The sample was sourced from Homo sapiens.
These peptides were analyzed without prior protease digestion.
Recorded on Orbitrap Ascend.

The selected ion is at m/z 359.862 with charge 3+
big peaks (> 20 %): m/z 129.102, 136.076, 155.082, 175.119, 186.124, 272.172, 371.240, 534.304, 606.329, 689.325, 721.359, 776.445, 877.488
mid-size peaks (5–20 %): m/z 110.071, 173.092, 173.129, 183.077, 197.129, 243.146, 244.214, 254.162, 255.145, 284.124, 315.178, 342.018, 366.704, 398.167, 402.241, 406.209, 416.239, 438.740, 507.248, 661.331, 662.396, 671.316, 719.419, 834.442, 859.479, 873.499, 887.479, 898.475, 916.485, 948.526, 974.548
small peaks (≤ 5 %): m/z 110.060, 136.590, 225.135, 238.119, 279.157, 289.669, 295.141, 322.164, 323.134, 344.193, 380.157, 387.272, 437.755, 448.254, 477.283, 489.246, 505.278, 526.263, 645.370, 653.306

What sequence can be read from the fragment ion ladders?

The 3+ precursor at m/z 359.862 corresponds to a neutral mass of 1076.564 Da.

y ladder, read from the C-terminal end, beginning with water plus a proton (19.018):
y1 175.119: +156.101 = R
y2 272.172: +97.053 = P
y3 371.240: +99.068 = V
y4 534.304: +163.064 = Y
y5 662.396: +128.092 = K
y6 719.419: +57.023 = G
y7 776.445: +57.026 = G
y8 877.488: +101.043 = T
y9 948.526: +71.038 = A
Mass difference, last y ion to MH+: 129.05 = E

The spectrum matches EATGGKYVPR, whose calculated mass is 1076.561 Da.

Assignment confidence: firm
Fragment annotation:
- immonium Y, 136.076
- y2++, 136.590
- a2, 173.092
- y1, 175.119
- b2-H2O, 183.077
- y3++, 186.124
- int(VP), 197.129
- int(GGK), 243.146
- y2-H2O, 254.162
- y2-NH3, 255.145
- y2, 272.172
- b3-H2O, 284.124
- int(TGGK), 344.193
- y3, 371.240
- b5-H2O, 398.167
- int(GGKY), 406.209
- int(GKYV), 448.254
- b6-H2O, 526.263
- y4, 534.304
- y5-NH3, 645.370
- y5, 662.396
- b7-H2O, 689.325
- y6, 719.419
- y7, 776.445
- y8-H2O, 859.479
- y8, 877.488
- y9, 948.526